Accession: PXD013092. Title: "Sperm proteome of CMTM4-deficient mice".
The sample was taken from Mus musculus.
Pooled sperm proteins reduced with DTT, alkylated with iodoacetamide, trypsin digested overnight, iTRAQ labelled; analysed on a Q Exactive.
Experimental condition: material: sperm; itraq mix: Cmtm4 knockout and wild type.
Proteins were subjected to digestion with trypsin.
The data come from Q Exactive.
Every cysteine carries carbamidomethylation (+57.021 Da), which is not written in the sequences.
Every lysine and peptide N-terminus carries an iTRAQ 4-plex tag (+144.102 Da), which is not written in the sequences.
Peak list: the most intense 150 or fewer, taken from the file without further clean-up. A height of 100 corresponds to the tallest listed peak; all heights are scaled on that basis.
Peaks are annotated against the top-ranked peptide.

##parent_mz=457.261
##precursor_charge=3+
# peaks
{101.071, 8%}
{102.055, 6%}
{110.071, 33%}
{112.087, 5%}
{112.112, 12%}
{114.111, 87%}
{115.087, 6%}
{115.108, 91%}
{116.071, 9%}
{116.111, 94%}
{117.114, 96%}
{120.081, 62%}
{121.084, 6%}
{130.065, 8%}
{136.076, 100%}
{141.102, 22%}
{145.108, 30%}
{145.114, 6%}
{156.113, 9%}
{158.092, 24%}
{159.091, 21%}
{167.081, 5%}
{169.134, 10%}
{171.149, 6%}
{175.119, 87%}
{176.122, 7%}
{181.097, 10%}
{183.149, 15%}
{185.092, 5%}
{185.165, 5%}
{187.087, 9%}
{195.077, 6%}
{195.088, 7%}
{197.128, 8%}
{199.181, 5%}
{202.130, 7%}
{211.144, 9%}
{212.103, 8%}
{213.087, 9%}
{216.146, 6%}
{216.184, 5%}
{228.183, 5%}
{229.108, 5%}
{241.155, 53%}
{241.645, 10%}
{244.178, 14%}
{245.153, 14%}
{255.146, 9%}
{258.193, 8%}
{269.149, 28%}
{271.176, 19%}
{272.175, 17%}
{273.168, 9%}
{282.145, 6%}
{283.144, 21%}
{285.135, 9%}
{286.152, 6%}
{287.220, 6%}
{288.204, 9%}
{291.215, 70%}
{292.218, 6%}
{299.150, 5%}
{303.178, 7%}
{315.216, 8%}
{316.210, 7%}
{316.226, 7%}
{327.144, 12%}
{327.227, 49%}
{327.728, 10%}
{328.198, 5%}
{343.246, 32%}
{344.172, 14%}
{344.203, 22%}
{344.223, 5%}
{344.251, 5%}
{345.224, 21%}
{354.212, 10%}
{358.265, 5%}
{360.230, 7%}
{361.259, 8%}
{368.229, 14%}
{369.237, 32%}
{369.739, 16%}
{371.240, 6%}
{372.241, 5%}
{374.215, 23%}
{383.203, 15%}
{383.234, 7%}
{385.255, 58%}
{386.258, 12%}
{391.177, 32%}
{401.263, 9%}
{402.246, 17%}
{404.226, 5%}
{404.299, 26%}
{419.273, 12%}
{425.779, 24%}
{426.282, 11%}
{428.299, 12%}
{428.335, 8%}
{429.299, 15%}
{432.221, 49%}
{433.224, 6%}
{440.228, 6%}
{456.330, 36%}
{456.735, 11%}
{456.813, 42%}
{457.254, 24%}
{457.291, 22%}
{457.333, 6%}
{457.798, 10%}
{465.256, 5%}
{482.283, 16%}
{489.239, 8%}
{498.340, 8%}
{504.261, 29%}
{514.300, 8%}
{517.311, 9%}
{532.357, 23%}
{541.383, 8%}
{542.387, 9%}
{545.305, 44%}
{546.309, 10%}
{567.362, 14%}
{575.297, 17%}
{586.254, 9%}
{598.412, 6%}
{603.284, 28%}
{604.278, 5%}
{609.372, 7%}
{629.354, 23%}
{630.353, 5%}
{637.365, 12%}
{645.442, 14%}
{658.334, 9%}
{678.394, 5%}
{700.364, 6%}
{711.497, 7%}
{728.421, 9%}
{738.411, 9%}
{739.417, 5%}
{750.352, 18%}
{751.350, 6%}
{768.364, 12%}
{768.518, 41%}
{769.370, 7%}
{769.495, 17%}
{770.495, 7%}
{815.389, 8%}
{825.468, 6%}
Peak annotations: y1 +R at 175.119; y2 +L at 288.204; y3 +G at 345.224; y4 +H at 482.283; y4^2 at 241.645; y5 +F at 629.354; y6 +V at 728.421; y7 +P at 825.468; b1 +A at 216.146; b2 +S at 303.178; b3 +E at 432.221; b4 +L at 545.305; y1-NH3 at 158.092; y2-NH3 at 271.176; y3-NH3 at 328.198; y4-NH3 at 465.256; a3 at 404.226; a4 at 517.311; imm. E at 102.055; imm. H at 110.071; imm. R-NH3 at 112.087; imm. F at 120.081; intact tag at 145.108; reporter ion at 114.111; reporter ion at 115.108; reporter ion at 116.111; reporter ion at 117.114; imm. F+i at 121.084; y1+i at 176.122; b3+i at 433.224; b4+i at 546.309; y5+i at 630.353
First choice: ASELPVFHGLR - very strong
Elemental formula: C60[13C]3H100N17[15N]O16
Calculated monoisotopic mass: 1368.7636 Da
Bonds covered: 10 of 10
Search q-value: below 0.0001
Protein: Dynein axonemal heavy chain 12 (Dnah12, Q3V0Q1)
Protein positions: 2394-2404
Organism: Mus musculus
Measured neutral mass: 1368.761 Da